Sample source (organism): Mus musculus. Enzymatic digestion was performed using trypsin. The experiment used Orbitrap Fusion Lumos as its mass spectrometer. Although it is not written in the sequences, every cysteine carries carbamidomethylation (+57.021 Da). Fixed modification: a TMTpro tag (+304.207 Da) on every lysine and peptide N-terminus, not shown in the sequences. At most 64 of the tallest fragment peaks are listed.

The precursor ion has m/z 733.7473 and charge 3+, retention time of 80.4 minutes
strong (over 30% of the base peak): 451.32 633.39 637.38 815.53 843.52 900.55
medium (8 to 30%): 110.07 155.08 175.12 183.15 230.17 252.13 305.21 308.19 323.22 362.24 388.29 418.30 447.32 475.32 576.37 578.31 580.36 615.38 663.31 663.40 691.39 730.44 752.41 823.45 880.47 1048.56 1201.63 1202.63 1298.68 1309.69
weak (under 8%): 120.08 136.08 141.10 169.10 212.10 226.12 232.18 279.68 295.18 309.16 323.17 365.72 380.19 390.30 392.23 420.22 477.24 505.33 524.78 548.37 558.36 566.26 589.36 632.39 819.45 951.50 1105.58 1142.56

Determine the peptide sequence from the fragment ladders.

Precursor (3+) at m/z 733.7473: neutral mass 2198.220 Da.

y series, C-terminal residue first, counted from water plus a proton (19.018):
y1 451.32: +432.30 = K(+304.21)
y2 580.36: +129.04 = E
y3 637.38: +57.02 = G
y4 752.41: +115.03 = maybe D
y5 823.45: +71.04 = A
y6 880.47: +57.02 = G
y7 951.50: +71.03 = A
y8 1048.56: +97.06 = P
y9 1105.58: +57.02 = G
y10 1202.63: +97.05 = P
Beyond the last y ion, up to the whole peptide (MH+): 996.60 = a stretch of undetermined residues

b ladder (N-terminus first), start = proton (1.007):
b1 362.24: +361.23 = G with the terminal +304.21
b2 475.32: +113.08 = L/I
b3 576.37: +101.05 = T
b4 633.39: +57.02 = G
b5 730.44: +97.05 = P
b6 843.52: +113.08 = L/I
b7 900.55: +57.03 = G

Between the cleavages of b 900.55 and y 1202.63, by the precursor mass: 97.05 = P

So far the sequence reads GLTGPLGPPGPAGA(115.03 Da)GEK, with masses in place of the unread parts. Each L may be isoleucine.

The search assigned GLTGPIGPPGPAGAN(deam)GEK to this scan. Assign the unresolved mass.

Gap 115.03 -> N(deam) (115.027)
Its calculated mass is 2198.219 Da, and the precursor gives 2198.220.

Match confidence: very strong, 99%
Annotated peaks: 141.10 (internal PA-CO) | 155.08 (internal GP) | 169.10 (internal PA) | 226.12 (internal GPA) | 252.13 (internal GPP) | 305.21 (whole tag) | 309.16 (internal GPPG) | 323.17 (internal PGPA) | 362.24 (b1) | 380.19 (internal PGPAG) | 420.22 (internal PPGPA) | 447.32 (a2) | 451.32 (y1) | 475.32 (b2) | 477.24 (internal PPGPAG) | 524.78 (y8 2+) | 548.37 (a3) | 558.36 (b3-H2O) | 576.37 (b3) | 580.36 (y2) | 615.38 (b4-H2O) | 633.39 (b4) | 637.38 (y3) | 730.44 (b5) | 752.41 (y4) | 815.53 (a6) | 823.45 (y5) | 843.52 (b6) | 880.47 (y6) | 900.55 (b7) | 951.50 (y7) | 1048.56 (y8) | 1105.58 (y9) | 1202.63 (y10)